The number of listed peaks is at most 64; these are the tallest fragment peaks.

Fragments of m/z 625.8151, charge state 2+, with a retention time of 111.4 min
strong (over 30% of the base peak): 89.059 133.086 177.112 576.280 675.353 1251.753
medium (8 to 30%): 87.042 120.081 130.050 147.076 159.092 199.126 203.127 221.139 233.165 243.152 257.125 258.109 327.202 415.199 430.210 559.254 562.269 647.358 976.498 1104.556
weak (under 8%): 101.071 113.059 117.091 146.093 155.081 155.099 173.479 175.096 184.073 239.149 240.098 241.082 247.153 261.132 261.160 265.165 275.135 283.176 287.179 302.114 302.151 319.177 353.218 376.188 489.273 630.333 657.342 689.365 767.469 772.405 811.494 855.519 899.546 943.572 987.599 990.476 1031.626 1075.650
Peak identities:
  147.076 y_1
  275.135 y_2
  576.280 y_5
  689.365 y_6
  990.476 y_8
  261.160 b_2
  562.269 b_4
  675.353 b_5
  772.405 b_6
  976.498 b_8
  1104.556 b_9
  130.050 y_1-NH3
  257.125 y_2-H2O
  258.109 y_2-NH3
  559.254 y_5-NH3
  243.152 b_2-H2O
  657.342 b_5-H2O
  233.165 a_2
  647.358 a_5
  155.081 int. PG
  302.114 int. WD
  302.151 int. PGF
  415.199 int. LWD
  430.210 int. PGFQ
  101.071 immonium Q
  120.081 immonium F
  159.092 immonium W
Plausible peptides: {"FLWDLPGFQQ": "98%"}
Elemental formula: C62H83N13O15
Mass error: +2.0 ppm
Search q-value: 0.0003
Species: Homo sapiens
Neutral mass: 1249.616 Da
Residues whose order the peaks leave open: F1-L2, W3-D4, G7-F8

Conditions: Organism: Homo sapiens. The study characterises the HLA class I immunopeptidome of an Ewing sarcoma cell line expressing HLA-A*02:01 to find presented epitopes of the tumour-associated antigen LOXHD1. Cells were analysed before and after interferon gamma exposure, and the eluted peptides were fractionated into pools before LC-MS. Conditions of this sample: run type: fraction series; strain: SK-N-MC expressing HLA-A*02:01; material: cells; health: Ewing sarcoma; treatment: untreated; extract: HLA class I peptides (bb7.2 immunoprecipitation); fraction: 5. No protease digestion was performed before the peptides were measured. Which instrument? Orbitrap Fusion.